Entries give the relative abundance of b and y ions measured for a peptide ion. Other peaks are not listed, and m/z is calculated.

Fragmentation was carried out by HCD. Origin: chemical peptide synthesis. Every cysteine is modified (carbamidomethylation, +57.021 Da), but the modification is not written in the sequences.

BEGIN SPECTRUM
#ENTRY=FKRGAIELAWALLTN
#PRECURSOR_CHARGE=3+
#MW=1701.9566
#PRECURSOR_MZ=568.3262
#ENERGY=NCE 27
|| n || M/Z || RelativeIntensity || annotation ||
|| 1 || 133.061 || 529 || y1 ||
|| 2 || 234.108 || 569 || y2 ||
|| 3 || 337.211 || 20 || b6^2 ||
|| 4 || 347.193 || 50 || y3 ||
|| 5 || 401.732 || 40 || b7^2 ||
|| 6 || 458.274 || 80 || b8^2 ||
|| 7 || 493.793 || 100 || b9^2 ||
|| 8 || 586.832 || 180 || b10^2 ||
|| 9 || 622.351 || 709 || b11^2 ||
|| 10 || 673.414 || 30 || b6 ||
|| 11 || 678.893 || 999 || b12^2 ||
|| 12 || 735.435 || 360 || b13^2 ||
|| 13 || 785.959 || 120 || b14^2 ||
|| 14 || 802.457 || 40 || b7 ||
|| 15 || 915.541 || 50 || b8 ||
|| 16 || 986.578 || 60 || b9 ||
|| 17 || 1243.695 || 30 || b11 ||
|| 18 || 1356.779 || 30 || b12 ||
END SPECTRUM

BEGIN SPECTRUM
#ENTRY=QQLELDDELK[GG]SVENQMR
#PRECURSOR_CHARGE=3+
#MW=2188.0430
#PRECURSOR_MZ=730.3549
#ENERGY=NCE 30
|| n || M/Z || RelativeIntensity || annotation ||
|| 1 || 175.119 || 80 || y1 ||
|| 2 || 257.124 || 100 || b2 ||
|| 3 || 306.159 || 70 || y2 ||
|| 4 || 370.208 || 50 || b3 ||
|| 5 || 434.218 || 60 || y3 ||
|| 6 || 499.251 || 20 || b4 ||
|| 7 || 548.261 || 220 || y4 ||
|| 8 || 553.275 || 160 || y8^2 ||
|| 9 || 609.817 || 100 || y9^2 ||
|| 10 || 612.335 || 30 || b5 ||
|| 11 || 674.338 || 30 || y10^2 ||
|| 12 || 677.304 || 500 || y5 ||
|| 13 || 731.851 || 50 || y11^2 ||
|| 14 || 776.372 || 300 || y6 ||
|| 15 || 789.365 || 80 || y12^2 ||
|| 16 || 842.389 || 20 || b7 ||
|| 17 || 845.907 || 100 || y13^2 ||
|| 18 || 863.404 || 999 || y7 ||
|| 19 || 910.428 || 70 || y14^2 ||
|| 20 || 966.970 || 70 || y15^2 ||
|| 21 || 971.432 || 40 || b8 ||
|| 22 || 1084.516 || 70 || b9 ||
|| 23 || 1105.542 || 220 || y8 ||
|| 24 || 1218.626 || 60 || y9 ||
END SPECTRUM

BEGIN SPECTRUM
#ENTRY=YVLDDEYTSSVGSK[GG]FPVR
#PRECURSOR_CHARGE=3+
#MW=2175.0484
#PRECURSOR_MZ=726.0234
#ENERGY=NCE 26
|| n || M/Z || RelativeIntensity || annotation ||
|| 1 || 175.119 || 70 || y1 ||
|| 2 || 263.139 || 769 || b2 ||
|| 3 || 274.187 || 10 || y2 ||
|| 4 || 371.240 || 340 || y3 ||
|| 5 || 376.223 || 60 || b3 ||
|| 6 || 380.727 || 20 || y5^2 ||
|| 7 || 424.243 || 40 || y6^2 ||
|| 8 || 452.754 || 80 || y7^2 ||
|| 9 || 491.250 || 40 || b4 ||
|| 10 || 502.288 || 70 || y8^2 ||
|| 11 || 518.309 || 250 || y4 ||
|| 12 || 545.804 || 30 || y9^2 ||
|| 13 || 589.320 || 50 || y10^2 ||
|| 14 || 606.277 || 20 || b5 ||
|| 15 || 639.844 || 70 || y11^2 ||
|| 16 || 721.375 || 120 || y12^2 ||
|| 17 || 735.320 || 30 || b6 ||
|| 18 || 760.446 || 80 || y5 ||
|| 19 || 785.897 || 70 || y13^2 ||
|| 20 || 843.410 || 140 || y14^2 ||
|| 21 || 847.478 || 140 || y6 ||
|| 22 || 898.383 || 30 || b7 ||
|| 23 || 900.924 || 340 || y15^2 ||
|| 24 || 904.500 || 719 || y7 ||
|| 25 || 957.466 || 999 || y16^2 ||
|| 26 || 999.431 || 10 || b8 ||
|| 27 || 1003.568 || 150 || y8 ||
|| 28 || 1007.000 || 70 || y17^2 ||
|| 29 || 1090.600 || 160 || y9 ||
|| 30 || 1173.495 || 10 || b10 ||
|| 31 || 1177.632 || 180 || y10 ||
|| 32 || 1278.680 || 160 || y11 ||
|| 33 || 1441.743 || 40 || y12 ||
END SPECTRUM

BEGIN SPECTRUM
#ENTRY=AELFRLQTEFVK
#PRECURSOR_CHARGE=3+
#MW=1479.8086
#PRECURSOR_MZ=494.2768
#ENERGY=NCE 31
|| n || M/Z || RelativeIntensity || annotation ||
|| 1 || 147.113 || 220 || y1 ||
|| 2 || 197.128 || 20 || y3^2 ||
|| 3 || 201.087 || 380 || b2 ||
|| 4 || 246.181 || 110 || y2 ||
|| 5 || 314.171 || 20 || b3 ||
|| 6 || 393.250 || 80 || y3 ||
|| 7 || 510.795 || 70 || y8^2 ||
|| 8 || 522.292 || 30 || y4 ||
|| 9 || 584.330 || 400 || y9^2 ||
|| 10 || 617.341 || 20 || b5 ||
|| 11 || 623.340 || 60 || y5 ||
|| 12 || 640.872 || 999 || y10^2 ||
|| 13 || 705.393 || 220 || y11^2 ||
|| 14 || 751.398 || 20 || y6 ||
|| 15 || 864.483 || 20 || y7 ||
END SPECTRUM

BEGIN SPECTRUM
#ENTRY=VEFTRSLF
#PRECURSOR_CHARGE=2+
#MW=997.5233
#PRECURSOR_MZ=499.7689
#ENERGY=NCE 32
|| n || M/Z || RelativeIntensity || annotation ||
|| 1 || 166.086 || 110 || y1 ||
|| 2 || 229.118 || 280 || b2 ||
|| 3 || 279.170 || 10 || y2 ||
|| 4 || 360.687 || 10 || b6^2 ||
|| 5 || 522.303 || 30 || y4 ||
|| 6 || 623.351 || 190 || y5 ||
|| 7 || 633.336 || 20 || b5 ||
|| 8 || 720.367 || 50 || b6 ||
|| 9 || 770.420 || 999 || y6 ||
|| 10 || 833.452 || 40 || b7 ||
|| 11 || 899.462 || 400 || y7 ||
END SPECTRUM

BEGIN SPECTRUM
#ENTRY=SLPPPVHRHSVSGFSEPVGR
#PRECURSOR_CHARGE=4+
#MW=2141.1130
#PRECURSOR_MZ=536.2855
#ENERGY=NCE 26
|| n || M/Z || RelativeIntensity || annotation ||
|| 1 || 201.123 || 126 || b2 ||
|| 2 || 214.634 || 195 || y4^2 ||
|| 3 || 232.140 || 34 || y2 ||
|| 4 || 331.209 || 34 || y3 ||
|| 5 || 428.262 || 379 || y4 ||
|| 6 || 557.304 || 23 || y5 ||
|| 7 || 583.304 || 46 || y16^3 ||
|| 8 || 615.655 || 195 || y17^3 ||
|| 9 || 644.336 || 34 || y6 ||
|| 10 || 648.006 || 999 || y18^3 ||
|| 11 || 749.899 || 34 || b14^2 ||
|| 12 || 793.415 || 11 || b15^2 ||
|| 13 || 857.937 || 34 || b16^2 ||
|| 14 || 874.453 || 80 || y16^2 ||
|| 15 || 922.979 || 23 || y17^2 ||
END SPECTRUM

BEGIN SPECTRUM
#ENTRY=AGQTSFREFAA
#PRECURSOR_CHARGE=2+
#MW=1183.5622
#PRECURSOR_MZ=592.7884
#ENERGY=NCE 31
|| n || M/Z || RelativeIntensity || annotation ||
|| 1 || 129.066 || 240 || b2 ||
|| 2 || 161.092 || 300 || y2 ||
|| 3 || 257.124 || 320 || b3 ||
|| 4 || 308.160 || 20 || y3 ||
|| 5 || 358.172 || 140 || b4 ||
|| 6 || 374.690 || 20 || b7^2 ||
|| 7 || 439.212 || 60 || b8^2 ||
|| 8 || 445.204 || 30 || b5 ||
|| 9 || 512.746 || 80 || b9^2 ||
|| 10 || 528.759 || 30 || y9^2 ||
|| 11 || 548.265 || 100 || b10^2 ||
|| 12 || 557.270 || 20 || y10^2 ||
|| 13 || 593.304 || 450 || y5 ||
|| 14 || 740.373 || 370 || y6 ||
|| 15 || 748.374 || 70 || b7 ||
|| 16 || 827.405 || 739 || y7 ||
|| 17 || 877.416 || 210 || b8 ||
|| 18 || 928.452 || 999 || y8 ||
|| 19 || 1024.485 || 250 || b9 ||
|| 20 || 1056.511 || 40 || y9 ||
|| 21 || 1095.522 || 50 || b10 ||
|| 22 || 1113.532 || 60 || y10 ||
END SPECTRUM